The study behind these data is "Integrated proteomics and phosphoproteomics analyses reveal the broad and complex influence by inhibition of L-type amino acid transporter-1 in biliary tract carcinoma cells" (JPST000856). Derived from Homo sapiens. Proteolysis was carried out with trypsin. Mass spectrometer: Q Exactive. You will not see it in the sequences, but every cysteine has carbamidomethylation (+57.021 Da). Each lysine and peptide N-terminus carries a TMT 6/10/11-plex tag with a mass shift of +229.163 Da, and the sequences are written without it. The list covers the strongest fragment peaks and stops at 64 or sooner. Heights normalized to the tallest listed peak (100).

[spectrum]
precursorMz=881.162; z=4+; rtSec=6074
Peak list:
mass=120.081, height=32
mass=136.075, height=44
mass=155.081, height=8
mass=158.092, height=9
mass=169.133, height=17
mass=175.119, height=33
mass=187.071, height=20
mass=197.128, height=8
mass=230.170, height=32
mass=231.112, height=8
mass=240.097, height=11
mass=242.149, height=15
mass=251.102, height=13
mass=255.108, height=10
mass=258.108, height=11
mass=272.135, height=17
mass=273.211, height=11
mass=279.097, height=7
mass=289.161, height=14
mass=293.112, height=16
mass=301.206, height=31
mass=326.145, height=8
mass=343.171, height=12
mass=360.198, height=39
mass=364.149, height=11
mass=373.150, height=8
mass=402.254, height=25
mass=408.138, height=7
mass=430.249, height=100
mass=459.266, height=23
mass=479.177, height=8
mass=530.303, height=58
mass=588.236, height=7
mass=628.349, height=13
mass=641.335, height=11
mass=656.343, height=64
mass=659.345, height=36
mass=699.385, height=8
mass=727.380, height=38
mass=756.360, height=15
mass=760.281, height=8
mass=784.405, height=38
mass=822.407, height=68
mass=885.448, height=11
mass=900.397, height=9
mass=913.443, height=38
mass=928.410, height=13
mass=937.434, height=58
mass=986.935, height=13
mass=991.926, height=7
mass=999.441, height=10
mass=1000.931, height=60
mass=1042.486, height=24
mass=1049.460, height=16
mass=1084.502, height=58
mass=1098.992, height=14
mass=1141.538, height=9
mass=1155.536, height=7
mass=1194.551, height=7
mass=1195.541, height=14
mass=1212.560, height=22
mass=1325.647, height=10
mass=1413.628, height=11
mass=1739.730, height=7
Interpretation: AEPEAGEEQAGDDRDSGGPVLQFDYEAVANR, probability 0.99
Modified residues: only the fixed ones
Matched intensity: 92%
Cleavages seen: 22 of 30
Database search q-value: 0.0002
Protein match: Ribosomal RNA processing protein 1 homolog A (RRP1, P56182)
Protein positions: 276-306
Organism: Homo sapiens
Order not fixed by the main ion series: P3-E4, Q9-D12, D13-D15, S16-G18
Assignments: 175.12 y1; 289.16 y2; 360.20 y3; 459.27 y4; 530.30 y5; 659.35 y6; 822.41 y7; 937.43 y8; 1084.50 y9; 1212.56 y10; 1325.65 y11; 301.21 b1; 430.25 b2; 656.34 b4; 727.38 b5; 784.41 b6; 913.44 b7; 1042.49 b8; 1413.63 b12; 900.40 b15(2+); 1000.93 b18(2+); 1049.46 b19(2+); 1098.99 b20(2+); 1155.54 b21(2+); 158.09 y1-NH3; 272.14 y2-NH3; 343.17 y3-NH3; 641.34 y6-H2O; 1194.55 y10-H2O; 1195.54 y10-NH3; 991.93 b18-H2O(2+); 273.21 a1; 402.25 a2; 628.35 a4; 699.39 a5; 885.45 a7; 155.08 int GP; 169.13 int PV-CO; 187.07 int GE; 197.13 int PV; 240.10 int EQ-H2O; 242.15 int LQ; 251.10 int DY-CO; 258.11 int EQ; 279.10 int DY; 293.11 int YE; 364.15 int YEA; 408.14 int DYE; 479.18 int DYEA; 120.08 imm(F); 136.08 imm(Y); 230.17 intact tag